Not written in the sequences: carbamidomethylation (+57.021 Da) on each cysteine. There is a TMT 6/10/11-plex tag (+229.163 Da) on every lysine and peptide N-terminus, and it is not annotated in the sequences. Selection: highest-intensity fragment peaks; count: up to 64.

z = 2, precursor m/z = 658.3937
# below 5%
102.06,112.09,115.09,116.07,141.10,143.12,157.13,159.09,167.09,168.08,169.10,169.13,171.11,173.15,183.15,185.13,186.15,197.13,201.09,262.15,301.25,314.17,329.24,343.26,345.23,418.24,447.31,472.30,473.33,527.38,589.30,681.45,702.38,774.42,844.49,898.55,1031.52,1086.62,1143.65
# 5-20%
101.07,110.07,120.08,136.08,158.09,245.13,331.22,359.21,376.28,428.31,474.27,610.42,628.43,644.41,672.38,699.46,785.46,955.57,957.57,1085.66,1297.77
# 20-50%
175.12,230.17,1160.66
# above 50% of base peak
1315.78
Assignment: ELAELLGVSR
ID confidence: firm, 99%
Elemental formula: C55[13C]4H103N14[15N]O18; Mass error: +1.4 ppm; Intensity explained: 55%; Bond coverage: 8 of 9; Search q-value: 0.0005
Peak annotations: 1315.78 (precursor), 230.17 (cleaved tag), 175.12 (y1), 672.38 (b4), 785.46 (b5), 359.21 (b1), 955.57 (b7), 957.57 (y9), 158.09 (y1-NH3), 245.13 (y2-NH3), 331.22 (a1), 644.41 (y6), 472.30 (b2), 844.49 (y8), 102.06 (imm. E), 112.09 (imm. R-NH3), 898.55 (b6), 314.17 (int LAE), 418.24 (y4), 262.15 (y2)

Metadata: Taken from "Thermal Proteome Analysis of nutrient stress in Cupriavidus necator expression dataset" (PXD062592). The sample material stems from Cupriavidus necator H16. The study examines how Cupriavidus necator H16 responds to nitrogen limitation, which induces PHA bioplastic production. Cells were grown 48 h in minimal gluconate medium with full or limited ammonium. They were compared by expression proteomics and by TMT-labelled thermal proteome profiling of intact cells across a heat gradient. Recorded for this sample: strain: H16; material: cells. Digestion: trypsin. Mass spectrometer used: Q Exactive. These are deconvoluted peaks, so an ion of higher charge, the precursor included, can appear at its 1+ m/z.